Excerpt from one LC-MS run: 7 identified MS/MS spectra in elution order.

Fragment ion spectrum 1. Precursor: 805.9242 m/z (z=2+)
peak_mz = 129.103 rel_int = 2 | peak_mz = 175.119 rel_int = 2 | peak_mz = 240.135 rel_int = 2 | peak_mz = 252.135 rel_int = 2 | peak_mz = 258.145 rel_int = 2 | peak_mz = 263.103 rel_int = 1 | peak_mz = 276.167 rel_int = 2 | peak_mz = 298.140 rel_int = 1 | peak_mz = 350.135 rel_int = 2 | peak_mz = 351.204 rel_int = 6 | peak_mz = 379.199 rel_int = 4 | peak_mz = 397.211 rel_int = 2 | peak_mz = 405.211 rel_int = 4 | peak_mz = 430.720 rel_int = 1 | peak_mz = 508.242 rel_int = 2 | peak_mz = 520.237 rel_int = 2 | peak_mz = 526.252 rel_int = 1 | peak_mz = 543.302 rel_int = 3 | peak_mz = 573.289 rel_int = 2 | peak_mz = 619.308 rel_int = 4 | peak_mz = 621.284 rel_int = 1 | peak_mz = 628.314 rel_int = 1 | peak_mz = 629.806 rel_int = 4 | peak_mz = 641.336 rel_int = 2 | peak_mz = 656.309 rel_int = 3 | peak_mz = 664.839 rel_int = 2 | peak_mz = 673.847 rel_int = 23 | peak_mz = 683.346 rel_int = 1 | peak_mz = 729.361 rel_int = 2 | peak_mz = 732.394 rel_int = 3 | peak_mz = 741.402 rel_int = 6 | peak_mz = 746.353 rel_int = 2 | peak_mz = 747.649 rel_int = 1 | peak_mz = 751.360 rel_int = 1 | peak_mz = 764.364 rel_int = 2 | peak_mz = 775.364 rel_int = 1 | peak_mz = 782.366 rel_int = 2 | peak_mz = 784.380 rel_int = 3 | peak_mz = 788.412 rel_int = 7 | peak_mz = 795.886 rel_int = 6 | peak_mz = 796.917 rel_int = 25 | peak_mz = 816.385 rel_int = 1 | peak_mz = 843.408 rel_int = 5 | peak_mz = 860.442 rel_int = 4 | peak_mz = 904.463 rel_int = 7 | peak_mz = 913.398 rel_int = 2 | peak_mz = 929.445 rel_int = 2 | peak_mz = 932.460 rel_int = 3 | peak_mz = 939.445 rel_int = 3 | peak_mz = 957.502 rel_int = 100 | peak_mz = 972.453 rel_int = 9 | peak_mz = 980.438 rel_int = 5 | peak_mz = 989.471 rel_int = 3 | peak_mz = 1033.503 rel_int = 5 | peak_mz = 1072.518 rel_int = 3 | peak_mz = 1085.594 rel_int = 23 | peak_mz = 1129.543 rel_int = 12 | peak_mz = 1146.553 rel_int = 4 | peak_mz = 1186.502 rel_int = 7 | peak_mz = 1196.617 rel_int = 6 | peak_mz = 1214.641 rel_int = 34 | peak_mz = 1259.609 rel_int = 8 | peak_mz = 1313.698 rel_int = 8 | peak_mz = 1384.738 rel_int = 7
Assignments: 175.12 (y1), 276.17 (y2), 405.21 (y3), 520.24 (y4), 619.31 (y5), 732.39 (y6), 860.44 (y7), 957.50 (y8), 1085.59 (y9), 543.30 (y9²⁺), 1214.64 (y10), 1313.70 (y11), 1384.74 (y12), 741.40 (y13²⁺), 298.14 (b3), 397.21 (b4), 526.25 (b5), 1196.62 (y10-H2O), 379.20 (b4-H2O), 508.24 (b5-H2O), 796.92 (p-H2O²⁺), 240.14 (int(EK-H2O)), 258.15 (int(EK))
Top hit: EPAVEKPQIVDETR, probability 0.99

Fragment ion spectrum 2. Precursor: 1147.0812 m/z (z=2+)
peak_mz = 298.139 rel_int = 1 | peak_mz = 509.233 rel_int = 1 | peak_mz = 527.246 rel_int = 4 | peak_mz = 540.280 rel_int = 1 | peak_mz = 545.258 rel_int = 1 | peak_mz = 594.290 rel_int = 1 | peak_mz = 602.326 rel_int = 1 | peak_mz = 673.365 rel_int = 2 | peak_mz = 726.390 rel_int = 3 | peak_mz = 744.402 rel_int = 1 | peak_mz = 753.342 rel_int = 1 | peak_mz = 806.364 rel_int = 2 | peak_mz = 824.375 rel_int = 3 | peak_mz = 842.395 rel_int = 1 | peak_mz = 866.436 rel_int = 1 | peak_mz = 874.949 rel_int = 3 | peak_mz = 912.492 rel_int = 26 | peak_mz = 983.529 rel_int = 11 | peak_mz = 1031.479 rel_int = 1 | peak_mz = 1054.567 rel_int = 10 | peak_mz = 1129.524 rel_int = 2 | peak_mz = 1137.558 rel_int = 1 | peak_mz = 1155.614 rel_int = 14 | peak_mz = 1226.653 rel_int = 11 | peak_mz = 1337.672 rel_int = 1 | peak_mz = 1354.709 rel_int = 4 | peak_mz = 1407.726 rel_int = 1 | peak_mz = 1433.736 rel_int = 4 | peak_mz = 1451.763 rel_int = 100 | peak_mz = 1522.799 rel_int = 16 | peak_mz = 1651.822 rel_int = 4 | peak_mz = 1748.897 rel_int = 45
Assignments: 602.33 (y6), 673.37 (y7), 744.40 (y8), 912.49 (y10), 983.53 (y11), 1054.57 (y12), 1155.61 (y13), 1226.65 (y14), 1354.71 (y15), 1451.76 (y16), 726.39 (y16²⁺), 1522.80 (y17), 1748.90 (y19), 874.95 (y19²⁺), 545.26 (b5), 842.40 (b8), 1337.67 (y15-NH3), 866.44 (y19-NH3²⁺), 527.25 (b5-H2O), 753.34 (b7-H2O), 824.38 (b8-H2O), 298.14 (int(PEA)), 540.28 (int(PQATAA)), 594.29 (int(PEAPQA))
Top hit: ETVNTPEAPQATAAPAAATASPAR, probability 0.99

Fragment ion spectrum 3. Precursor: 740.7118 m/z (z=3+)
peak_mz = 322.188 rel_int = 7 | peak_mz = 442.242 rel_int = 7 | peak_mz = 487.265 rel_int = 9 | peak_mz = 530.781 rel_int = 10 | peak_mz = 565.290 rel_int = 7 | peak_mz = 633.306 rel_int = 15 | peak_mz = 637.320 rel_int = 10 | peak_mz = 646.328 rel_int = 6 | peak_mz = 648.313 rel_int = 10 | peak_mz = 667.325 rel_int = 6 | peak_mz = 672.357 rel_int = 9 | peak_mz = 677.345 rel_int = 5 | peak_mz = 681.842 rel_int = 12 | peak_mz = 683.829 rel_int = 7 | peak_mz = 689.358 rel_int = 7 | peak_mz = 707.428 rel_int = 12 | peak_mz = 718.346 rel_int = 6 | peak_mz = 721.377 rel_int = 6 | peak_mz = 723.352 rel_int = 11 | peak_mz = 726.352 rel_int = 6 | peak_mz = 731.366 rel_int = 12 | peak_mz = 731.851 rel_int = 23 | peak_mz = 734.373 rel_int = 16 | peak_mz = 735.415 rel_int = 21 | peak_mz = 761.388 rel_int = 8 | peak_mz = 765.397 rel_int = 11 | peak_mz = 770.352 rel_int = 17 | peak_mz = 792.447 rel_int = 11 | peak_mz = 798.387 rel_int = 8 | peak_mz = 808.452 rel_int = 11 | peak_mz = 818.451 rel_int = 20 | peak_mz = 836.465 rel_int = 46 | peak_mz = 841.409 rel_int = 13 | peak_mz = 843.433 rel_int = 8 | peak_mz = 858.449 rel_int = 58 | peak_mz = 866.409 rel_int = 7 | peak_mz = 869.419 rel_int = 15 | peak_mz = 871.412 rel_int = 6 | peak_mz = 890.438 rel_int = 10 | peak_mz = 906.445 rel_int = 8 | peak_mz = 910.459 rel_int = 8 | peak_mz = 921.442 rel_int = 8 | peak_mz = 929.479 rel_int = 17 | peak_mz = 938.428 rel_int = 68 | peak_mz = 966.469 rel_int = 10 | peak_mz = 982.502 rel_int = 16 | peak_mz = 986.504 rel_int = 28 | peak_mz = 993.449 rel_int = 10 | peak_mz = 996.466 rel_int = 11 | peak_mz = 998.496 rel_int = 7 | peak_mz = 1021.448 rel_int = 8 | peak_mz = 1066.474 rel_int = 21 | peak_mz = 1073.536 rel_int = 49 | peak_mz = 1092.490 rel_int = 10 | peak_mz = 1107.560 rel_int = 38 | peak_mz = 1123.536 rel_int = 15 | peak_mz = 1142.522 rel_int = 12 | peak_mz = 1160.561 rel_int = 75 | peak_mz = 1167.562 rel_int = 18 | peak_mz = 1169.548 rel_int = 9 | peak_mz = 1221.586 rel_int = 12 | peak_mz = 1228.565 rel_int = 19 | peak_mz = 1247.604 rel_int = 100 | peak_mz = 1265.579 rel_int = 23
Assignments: 648.31 (y5), 761.39 (y6), 858.45 (y7), 929.48 (y8), 986.50 (y9), 1073.54 (y10), 1160.56 (y11), 1247.60 (y12), 841.41 (y16²⁺), 442.24 (b4), 735.42 (b7), 836.47 (b8), 487.27 (b9²⁺), 530.78 (b10²⁺), 646.33 (b13²⁺), 681.84 (b14²⁺), 683.83 (y13-H2O²⁺), 818.45 (b8-H2O), 565.29 (b11-H2O²⁺), 637.32 (b13-H2O²⁺)
Top hit: RSPTPPVTHSSSGAPIWTGER, probability 0.99

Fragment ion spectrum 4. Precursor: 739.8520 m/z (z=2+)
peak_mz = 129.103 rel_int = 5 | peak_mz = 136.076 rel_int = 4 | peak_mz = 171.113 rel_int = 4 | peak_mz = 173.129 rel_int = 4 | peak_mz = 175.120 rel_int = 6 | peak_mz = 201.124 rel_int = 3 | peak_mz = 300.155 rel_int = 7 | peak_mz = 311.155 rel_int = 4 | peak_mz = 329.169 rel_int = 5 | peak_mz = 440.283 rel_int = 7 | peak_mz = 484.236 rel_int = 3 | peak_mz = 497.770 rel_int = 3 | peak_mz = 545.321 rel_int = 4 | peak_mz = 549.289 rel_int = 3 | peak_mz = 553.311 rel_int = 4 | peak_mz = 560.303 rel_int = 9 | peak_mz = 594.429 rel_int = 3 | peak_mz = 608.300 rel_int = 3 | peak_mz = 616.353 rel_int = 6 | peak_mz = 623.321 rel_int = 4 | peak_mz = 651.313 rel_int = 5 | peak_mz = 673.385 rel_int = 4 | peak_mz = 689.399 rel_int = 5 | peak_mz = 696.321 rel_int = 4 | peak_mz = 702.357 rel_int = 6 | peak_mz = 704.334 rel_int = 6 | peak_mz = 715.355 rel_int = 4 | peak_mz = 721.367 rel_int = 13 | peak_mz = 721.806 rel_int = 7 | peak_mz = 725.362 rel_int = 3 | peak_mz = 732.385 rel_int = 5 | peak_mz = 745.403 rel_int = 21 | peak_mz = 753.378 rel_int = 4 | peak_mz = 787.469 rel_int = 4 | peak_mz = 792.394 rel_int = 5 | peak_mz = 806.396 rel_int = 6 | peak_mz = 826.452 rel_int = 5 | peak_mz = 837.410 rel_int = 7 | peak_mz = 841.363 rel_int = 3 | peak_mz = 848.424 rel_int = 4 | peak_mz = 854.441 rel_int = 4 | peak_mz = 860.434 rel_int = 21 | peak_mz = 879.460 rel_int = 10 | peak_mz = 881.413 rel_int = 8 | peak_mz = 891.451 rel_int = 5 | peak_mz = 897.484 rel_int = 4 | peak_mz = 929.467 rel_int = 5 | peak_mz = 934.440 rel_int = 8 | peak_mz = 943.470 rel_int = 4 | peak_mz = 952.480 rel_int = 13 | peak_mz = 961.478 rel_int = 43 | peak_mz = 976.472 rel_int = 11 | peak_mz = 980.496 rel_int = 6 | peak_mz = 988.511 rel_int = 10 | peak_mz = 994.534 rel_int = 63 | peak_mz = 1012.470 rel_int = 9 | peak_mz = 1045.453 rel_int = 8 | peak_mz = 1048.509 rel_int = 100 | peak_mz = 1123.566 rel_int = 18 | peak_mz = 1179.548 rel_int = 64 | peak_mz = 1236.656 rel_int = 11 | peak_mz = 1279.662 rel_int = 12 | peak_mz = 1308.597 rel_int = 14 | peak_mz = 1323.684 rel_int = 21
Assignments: 175.12 (y1), 545.32 (y4), 616.35 (y5), 745.40 (y6), 860.43 (y7), 961.48 (y8), 1048.51 (y9), 1179.55 (y10), 1308.60 (y11), 171.11 (b2), 300.16 (b3), 943.47 (y8-H2O)
Top hit: VAEMSTDEAWLAR, probability 0.99

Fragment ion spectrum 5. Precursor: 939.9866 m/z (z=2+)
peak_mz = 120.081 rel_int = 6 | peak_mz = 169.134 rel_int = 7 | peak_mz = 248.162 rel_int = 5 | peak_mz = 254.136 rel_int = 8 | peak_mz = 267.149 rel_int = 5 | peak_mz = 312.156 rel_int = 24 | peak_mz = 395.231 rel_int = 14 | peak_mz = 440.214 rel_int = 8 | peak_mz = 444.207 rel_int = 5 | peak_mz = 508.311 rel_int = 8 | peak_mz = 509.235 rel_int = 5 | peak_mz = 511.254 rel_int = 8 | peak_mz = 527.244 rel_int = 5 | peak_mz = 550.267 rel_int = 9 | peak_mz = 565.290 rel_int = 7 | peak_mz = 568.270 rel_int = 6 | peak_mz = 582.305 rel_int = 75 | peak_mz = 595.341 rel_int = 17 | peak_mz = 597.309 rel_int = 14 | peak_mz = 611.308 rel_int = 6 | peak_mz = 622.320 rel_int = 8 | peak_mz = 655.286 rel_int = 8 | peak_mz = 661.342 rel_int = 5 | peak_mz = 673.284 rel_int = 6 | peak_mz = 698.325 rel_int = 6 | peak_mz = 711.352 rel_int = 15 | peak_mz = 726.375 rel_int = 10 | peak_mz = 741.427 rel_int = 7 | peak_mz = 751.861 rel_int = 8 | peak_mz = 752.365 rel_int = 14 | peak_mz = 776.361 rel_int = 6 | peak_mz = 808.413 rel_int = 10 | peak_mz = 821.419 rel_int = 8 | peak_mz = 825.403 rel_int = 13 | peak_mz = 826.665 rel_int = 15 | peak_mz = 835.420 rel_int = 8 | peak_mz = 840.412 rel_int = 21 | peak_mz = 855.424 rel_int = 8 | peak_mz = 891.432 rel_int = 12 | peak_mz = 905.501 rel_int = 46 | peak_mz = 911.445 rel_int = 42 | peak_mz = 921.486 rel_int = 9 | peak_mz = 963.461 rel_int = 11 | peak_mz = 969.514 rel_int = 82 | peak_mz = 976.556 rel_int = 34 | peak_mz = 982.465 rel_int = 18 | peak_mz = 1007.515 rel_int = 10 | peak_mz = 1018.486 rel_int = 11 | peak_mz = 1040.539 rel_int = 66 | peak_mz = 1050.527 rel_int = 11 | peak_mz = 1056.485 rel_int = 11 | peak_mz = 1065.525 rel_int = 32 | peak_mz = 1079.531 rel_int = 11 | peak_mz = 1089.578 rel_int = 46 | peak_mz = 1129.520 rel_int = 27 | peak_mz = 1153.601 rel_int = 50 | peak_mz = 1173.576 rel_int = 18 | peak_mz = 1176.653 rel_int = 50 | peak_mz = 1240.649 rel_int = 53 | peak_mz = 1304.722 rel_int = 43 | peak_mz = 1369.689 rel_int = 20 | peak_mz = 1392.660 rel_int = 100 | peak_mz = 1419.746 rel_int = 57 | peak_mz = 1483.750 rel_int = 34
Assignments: 248.16 (y2), 395.23 (y3), 508.31 (y4), 595.34 (y5), 969.51 (y9), 1040.54 (y10), 1240.65 (y12), 1483.75 (y15), 511.25 (b6), 568.27 (b7), 1304.72 (y14-CH4SO), 1419.75 (y15-CH4SO), 550.27 (b7-H2O), 821.42 (b10-H2O), 312.16 (int(PVD)), 440.21 (int(PVDGA)), 527.24 (int(PVDGAS)), 120.08 (Imm-F)
Top hit: AGAPVDGASLAGGM[Oxidation]LSIFTK, probability 0.99

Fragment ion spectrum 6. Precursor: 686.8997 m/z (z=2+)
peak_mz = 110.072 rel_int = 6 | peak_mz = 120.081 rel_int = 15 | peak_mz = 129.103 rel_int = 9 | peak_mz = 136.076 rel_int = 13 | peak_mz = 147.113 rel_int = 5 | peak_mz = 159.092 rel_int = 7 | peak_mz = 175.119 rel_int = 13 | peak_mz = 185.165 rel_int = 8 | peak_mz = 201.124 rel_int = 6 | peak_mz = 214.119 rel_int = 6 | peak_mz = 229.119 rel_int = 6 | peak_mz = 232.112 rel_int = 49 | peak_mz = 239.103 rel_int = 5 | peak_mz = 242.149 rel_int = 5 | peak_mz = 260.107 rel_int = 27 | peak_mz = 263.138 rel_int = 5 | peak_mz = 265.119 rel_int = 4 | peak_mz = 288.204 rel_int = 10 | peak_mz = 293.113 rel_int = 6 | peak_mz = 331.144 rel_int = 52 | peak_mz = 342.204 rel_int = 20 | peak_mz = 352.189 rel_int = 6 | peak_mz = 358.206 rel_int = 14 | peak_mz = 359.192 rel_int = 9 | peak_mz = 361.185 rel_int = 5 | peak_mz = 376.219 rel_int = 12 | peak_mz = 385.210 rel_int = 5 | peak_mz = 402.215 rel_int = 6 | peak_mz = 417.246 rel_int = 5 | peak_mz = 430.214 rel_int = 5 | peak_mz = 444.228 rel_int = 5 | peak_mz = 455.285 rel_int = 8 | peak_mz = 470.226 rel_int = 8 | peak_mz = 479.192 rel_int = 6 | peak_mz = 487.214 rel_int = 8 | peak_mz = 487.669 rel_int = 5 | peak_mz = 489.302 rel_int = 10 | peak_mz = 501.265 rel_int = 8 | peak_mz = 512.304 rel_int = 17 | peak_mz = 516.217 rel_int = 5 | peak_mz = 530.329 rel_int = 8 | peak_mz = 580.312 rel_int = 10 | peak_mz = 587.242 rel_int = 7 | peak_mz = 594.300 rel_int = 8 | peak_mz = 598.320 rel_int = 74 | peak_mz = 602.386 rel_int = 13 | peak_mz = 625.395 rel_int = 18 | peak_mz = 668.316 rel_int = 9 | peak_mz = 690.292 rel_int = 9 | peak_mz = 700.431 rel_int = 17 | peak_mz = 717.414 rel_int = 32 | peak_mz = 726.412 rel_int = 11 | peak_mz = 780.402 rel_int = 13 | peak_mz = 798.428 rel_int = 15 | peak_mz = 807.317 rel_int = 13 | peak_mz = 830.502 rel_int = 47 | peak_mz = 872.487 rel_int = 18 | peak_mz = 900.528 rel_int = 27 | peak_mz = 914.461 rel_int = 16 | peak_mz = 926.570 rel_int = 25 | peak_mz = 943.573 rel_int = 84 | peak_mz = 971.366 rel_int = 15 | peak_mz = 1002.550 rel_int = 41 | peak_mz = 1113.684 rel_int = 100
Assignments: 147.11 (y1), 376.22 (y3), 489.30 (y4), 602.39 (y5), 717.41 (y6), 830.50 (y7), 943.57 (y8), 1113.68 (y10), 260.11 (b2), 331.14 (b3), 430.21 (b4), 129.10 (y1-H2O), 358.21 (y3-H2O), 359.19 (y3-NH3), 926.57 (y8-NH3), 232.11 (a2), 402.22 (a4), 201.12 (int(LD-CO)), 229.12 (int(LD)), 242.15 (int(IQ)), 342.20 (int(LLD)), 455.29 (int(LLDL))
Top hit: C[Carbamidomethyl]VAVLLDLIQTK, probability 0.99

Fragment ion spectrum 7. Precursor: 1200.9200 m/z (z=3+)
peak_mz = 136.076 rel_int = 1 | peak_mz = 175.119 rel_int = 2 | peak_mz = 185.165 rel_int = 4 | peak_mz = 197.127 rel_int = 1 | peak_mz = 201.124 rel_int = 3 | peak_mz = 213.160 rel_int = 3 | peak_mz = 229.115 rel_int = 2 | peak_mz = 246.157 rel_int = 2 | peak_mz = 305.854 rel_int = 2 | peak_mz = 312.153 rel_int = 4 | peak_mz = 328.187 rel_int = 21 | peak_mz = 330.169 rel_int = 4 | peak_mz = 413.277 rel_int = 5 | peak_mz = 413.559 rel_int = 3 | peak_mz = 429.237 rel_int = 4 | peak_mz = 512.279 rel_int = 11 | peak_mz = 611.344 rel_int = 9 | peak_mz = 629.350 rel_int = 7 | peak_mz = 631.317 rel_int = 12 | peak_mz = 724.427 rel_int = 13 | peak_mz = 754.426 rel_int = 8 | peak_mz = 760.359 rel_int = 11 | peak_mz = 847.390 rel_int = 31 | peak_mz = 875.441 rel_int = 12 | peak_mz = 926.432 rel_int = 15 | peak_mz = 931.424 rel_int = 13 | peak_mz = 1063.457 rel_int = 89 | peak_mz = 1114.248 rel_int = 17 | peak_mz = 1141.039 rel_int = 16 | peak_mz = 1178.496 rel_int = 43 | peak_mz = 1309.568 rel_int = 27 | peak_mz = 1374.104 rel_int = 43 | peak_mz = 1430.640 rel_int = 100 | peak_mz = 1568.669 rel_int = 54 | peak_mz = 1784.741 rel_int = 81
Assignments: 175.12 (y1), 246.16 (y2), 631.32 (y5), 760.36 (y6), 847.39 (y7), 1063.46 (y9), 1178.50 (y10), 1568.67 (y13), 1784.74 (y15), 213.16 (b2), 328.19 (b3), 629.35 (b6), 611.34 (b6-H2O), 724.43 (b7-H2O), 185.17 (a2), 201.12 (int(SL)), 312.15 (int(DIT-H2O)), 330.17 (int(DIT)), 429.24 (int(VDIT))
Top hit: LVDITSLLELQAAQLHASEGFWDSESEQQEAR, probability 0.90

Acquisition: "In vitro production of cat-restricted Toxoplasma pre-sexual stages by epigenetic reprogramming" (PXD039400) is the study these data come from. The study's record names Homo sapiens and Toxoplasma gondii RH. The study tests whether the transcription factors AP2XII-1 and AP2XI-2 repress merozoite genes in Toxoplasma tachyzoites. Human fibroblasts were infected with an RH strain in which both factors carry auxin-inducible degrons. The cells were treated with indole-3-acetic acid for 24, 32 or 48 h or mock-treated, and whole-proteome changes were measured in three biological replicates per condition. Sample details: strain: RH AP2XII-1 mAID / AP2XI-2 mAID; material: infected human foreskin fibroblast cells; genotype: AP2XII-1 and AP2XI-2 conditional double knockdown (auxin-inducible degron); treatment: indole-3-acetic acid (AP2 depletion); time: 48 h; medium: DMEM with 10% fetal bovine serum. Proteins were cut into peptides with trypsin. The experiment used Q Exactive HF as its mass spectrometer.